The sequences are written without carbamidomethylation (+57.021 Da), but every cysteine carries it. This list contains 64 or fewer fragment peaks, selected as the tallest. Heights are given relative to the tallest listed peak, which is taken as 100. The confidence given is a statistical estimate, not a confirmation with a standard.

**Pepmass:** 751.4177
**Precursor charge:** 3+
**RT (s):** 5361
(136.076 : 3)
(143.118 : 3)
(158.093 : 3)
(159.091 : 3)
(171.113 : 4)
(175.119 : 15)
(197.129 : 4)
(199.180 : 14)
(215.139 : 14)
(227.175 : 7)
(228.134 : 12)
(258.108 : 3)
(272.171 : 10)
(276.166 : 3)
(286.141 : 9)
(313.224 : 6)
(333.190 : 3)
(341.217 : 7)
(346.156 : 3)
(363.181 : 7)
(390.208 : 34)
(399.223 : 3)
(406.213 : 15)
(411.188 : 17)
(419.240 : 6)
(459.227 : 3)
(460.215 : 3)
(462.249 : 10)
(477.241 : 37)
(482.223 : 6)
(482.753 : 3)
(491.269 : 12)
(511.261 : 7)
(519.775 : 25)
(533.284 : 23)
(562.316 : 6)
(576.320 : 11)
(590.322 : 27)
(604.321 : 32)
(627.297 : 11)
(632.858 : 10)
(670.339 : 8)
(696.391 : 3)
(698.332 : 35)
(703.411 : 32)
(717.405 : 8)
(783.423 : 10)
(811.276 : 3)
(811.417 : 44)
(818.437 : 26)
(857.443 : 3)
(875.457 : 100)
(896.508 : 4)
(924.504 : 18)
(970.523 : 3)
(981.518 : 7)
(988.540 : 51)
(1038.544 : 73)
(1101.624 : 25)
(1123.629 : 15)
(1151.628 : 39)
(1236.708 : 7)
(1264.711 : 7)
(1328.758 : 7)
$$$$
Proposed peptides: {"RGGNNAGAILGGIIIGDLLSGGTR": 0.99}
Modified residues: none
Precursor mass error: -3.7 ppm
Share of listed intensity explained: 83%
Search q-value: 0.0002
Species: Mycobacterium tuberculosis
Stretches of unproven order: R1-G7
Interpreted peaks:
internal-LG-CO: 143.118
y1-NH3: 158.093
internal-LG: 171.113
y1: 175.119
internal-IL-CO: 199.180
internal-IL: 227.175
internal-LGG: 228.134
y2: 276.166
internal-IGD: 286.141
y3: 333.190
internal-ILGG: 341.217
y4: 390.208
internal-IIGD: 399.223
b9++: 406.213
y5-H2O: 459.227
y5-NH3: 460.215
y5: 477.241
b11-NH3++: 482.753
b11++: 491.269
b12-NH3++: 511.261
b12++: 519.775
b13++: 576.320
y6: 590.322
b7: 627.297
b14++: 632.858
a8: 670.339
b8: 698.332
y7: 703.411
a9: 783.423
b9: 811.417
y8: 818.437
y9-H2O: 857.443
y9: 875.457
a10: 896.508
b10: 924.504
y10-H2O: 970.523
b11: 981.518
y10: 988.540
b12: 1038.544
y11: 1101.624
a13: 1123.629
b13: 1151.628
a14: 1236.708
b14: 1264.711
y14: 1328.758

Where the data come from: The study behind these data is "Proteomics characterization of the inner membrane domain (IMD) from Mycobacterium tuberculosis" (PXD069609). The origin of the sample is Mycobacterium tuberculosis TBR27. Membrane domains of Mycobacterium tuberculosis were separated by sucrose density gradient into the inner membrane domain (IMD) and the conventional plasma membrane-cell wall fraction (PM-CW). Proteomes were compared in biological triplicates. A separate IP experiment used PyrD-HA to purify IMD vesicles, with wild-type as negative control. Membrane fractions pelleted, SDS-PAGE short run, in-gel trypsin digestion; nanoLC on C18 column, 150 min gradient, Q Exactive DDA, HCD. Sample details: material: inner membrane domain fraction; medium: Middlebrook 7H9 with OADC. Proteins were subjected to digestion with trypsin. Spectra were acquired on Q Exactive.